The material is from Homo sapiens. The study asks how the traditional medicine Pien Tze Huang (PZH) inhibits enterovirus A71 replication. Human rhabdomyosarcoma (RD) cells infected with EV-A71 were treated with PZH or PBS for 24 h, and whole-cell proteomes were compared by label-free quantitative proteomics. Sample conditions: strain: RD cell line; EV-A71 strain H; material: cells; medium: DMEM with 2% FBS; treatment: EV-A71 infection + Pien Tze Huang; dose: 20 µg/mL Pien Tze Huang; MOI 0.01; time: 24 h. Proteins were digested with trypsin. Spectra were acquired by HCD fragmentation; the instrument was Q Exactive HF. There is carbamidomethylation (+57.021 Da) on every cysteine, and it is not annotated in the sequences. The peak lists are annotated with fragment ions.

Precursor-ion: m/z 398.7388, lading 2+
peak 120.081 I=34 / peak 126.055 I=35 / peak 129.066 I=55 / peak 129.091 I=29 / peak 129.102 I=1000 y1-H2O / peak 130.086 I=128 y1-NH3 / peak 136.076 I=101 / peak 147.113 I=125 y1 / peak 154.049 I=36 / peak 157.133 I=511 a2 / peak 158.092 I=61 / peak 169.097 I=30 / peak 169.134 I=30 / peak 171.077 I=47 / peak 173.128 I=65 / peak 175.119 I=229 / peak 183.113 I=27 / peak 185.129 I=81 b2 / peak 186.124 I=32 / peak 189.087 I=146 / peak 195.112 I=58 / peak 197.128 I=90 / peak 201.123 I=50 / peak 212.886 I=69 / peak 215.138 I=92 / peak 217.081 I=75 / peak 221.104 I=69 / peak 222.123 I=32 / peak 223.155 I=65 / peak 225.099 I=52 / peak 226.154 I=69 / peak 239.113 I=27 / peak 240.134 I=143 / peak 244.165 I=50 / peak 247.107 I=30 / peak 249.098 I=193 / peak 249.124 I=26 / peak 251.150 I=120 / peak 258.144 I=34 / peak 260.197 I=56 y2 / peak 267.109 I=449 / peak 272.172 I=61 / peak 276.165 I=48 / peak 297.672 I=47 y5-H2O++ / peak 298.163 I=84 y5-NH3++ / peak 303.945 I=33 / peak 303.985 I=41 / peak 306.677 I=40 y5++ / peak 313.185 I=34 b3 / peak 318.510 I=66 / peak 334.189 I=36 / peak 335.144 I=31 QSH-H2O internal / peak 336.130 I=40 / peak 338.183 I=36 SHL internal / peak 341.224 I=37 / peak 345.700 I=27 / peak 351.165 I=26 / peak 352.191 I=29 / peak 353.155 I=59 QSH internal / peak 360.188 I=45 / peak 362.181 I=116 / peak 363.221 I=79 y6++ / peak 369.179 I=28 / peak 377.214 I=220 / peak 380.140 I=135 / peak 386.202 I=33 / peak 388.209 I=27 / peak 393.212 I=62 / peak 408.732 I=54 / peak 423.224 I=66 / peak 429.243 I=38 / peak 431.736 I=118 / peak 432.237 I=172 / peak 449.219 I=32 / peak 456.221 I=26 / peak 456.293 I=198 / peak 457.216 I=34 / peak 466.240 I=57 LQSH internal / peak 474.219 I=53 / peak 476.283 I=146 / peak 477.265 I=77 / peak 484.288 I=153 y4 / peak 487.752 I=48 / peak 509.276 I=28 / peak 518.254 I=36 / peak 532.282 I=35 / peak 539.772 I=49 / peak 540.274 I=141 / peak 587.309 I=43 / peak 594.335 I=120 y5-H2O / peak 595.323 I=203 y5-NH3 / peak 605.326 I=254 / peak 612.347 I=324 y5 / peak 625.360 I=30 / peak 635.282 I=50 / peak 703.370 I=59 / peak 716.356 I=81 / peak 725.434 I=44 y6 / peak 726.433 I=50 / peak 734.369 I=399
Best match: ALQSHLK - probable
Modified residues: none | Formula: C35H61N11O10 | Theoretical neutral mass: 795.4603 Da | Error: +3.5 ppm | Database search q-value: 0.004 | From protein: CLIP-associating protein 1 (CLASP1, Q7Z460) | Position in protein: 535-541 | Taxon: Homo sapiens | Measured neutral mass: 795.463 Da | Order taken from the database: S4-H5